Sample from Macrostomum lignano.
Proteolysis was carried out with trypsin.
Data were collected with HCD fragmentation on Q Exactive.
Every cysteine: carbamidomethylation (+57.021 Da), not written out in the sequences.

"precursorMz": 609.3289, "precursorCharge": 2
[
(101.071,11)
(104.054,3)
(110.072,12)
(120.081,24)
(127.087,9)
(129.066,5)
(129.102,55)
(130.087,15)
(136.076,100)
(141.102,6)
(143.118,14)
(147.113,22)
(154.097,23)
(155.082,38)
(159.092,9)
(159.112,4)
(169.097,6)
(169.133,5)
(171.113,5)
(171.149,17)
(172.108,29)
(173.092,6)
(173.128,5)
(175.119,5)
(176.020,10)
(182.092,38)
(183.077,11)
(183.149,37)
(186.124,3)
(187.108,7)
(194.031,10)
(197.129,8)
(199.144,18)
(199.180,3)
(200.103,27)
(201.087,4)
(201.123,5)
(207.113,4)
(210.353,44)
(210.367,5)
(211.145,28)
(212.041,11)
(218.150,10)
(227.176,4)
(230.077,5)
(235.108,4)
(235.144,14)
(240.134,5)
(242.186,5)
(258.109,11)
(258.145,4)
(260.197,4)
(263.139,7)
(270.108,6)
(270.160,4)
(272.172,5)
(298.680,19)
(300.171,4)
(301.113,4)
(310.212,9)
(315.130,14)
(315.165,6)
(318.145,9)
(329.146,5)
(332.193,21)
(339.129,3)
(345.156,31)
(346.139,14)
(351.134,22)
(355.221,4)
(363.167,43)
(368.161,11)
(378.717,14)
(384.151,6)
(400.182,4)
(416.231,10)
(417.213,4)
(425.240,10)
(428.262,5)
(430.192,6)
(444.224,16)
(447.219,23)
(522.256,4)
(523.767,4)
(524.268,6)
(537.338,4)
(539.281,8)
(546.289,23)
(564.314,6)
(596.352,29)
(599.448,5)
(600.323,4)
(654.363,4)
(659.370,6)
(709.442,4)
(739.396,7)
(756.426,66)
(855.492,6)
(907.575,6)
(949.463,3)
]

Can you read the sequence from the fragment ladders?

Converting the precursor at m/z 609.3289 (2+) to neutral mass gives 1216.643 Da.

y-ion series, C-terminus onward, starting at 19.018 (water plus a proton):
y1 147.113: +128.095 = K
y2 218.150: +71.037 = A
y3 332.193: +114.043 = N
y4 447.219: +115.026 = D
y5 546.289: +99.070 = V
y6 659.370: +113.081 = L/I
y7 756.426: +97.056 = P
y8 855.492: +99.066 = V
Delta mass, final y ion to intact peptide (MH+): 362.16 = an unresolved gap

b series, read from the N-terminus, beginning at a proton (1.007):
b2 200.103: +199.096 = a gap, perhaps A + Q
b3 363.167: +163.064 = Y

Combined: (199.096 Da)YVPLVDNAK. These steps give only the mass of each gap. L stands for leucine or isoleucine, which have the same mass.

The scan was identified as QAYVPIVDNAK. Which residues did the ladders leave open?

QA accounts for the 199.096 gap (calc. 199.096).
The whole peptide comes to 1216.645 Da, against 1216.643 measured.

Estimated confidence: secure
Peak assignments:
101.071	a1
129.102	y1-H2O
130.087	y1-NH3
136.076	imm Y
147.113	y1
169.133	int VP-CO
172.108	a2
182.092	b2-H2O
183.077	b2-NH3
183.149	int PI-CO
197.129	int VP
200.103	b2
201.123	y2-NH3
207.113	int AY-CO
211.145	int PI
218.150	y2
230.077	int DN
235.108	int AY
235.144	int YV-CO
263.139	int YV
301.113	int DNA
310.212	int VPI
315.165	y3-NH3
329.146	int VDN
332.193	y3
345.156	b3-H2O
346.139	b3-NH3
363.167	b3
378.717	y7 2+
400.182	int VDNA
425.240	int PIVD
430.192	y4-NH3
444.224	b4-H2O
447.219	y4
539.281	int PIVDN
546.289	y5
600.323	p-H2O 2+
654.363	b6-H2O
659.370	y6
739.396	y7-NH3
756.426	y7
855.492	y8